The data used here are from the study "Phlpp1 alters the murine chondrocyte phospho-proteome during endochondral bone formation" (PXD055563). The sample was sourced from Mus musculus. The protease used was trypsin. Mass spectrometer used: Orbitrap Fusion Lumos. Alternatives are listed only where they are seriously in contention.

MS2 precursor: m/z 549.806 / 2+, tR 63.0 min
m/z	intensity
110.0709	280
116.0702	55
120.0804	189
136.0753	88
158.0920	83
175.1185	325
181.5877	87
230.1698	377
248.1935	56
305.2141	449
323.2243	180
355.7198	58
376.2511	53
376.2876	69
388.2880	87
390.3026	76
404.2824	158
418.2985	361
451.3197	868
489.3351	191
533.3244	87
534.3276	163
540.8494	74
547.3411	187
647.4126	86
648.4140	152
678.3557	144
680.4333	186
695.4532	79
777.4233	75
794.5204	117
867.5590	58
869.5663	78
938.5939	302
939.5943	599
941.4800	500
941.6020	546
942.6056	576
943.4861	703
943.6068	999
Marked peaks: {"y1": 175.12, "b1": 376.25, "b4": 678.36, "b5": 777.42, "y1-NH3": 158.09, "imm(F)": 120.08, "intact tag": 305.21}
Hits:
  (tmtpro)-ANMGVFR: probable, 90%
Modifications: a TMTpro tag on the N-terminus | Molecular formula: C42[13C]7H80N12[15N]2O12S | Bond coverage: 4 of 6 | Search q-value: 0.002 | Protein: TBC1 domain family member 13 (Tbc1d13, Q8R3D1) | Measured neutral mass: 1097.597 Da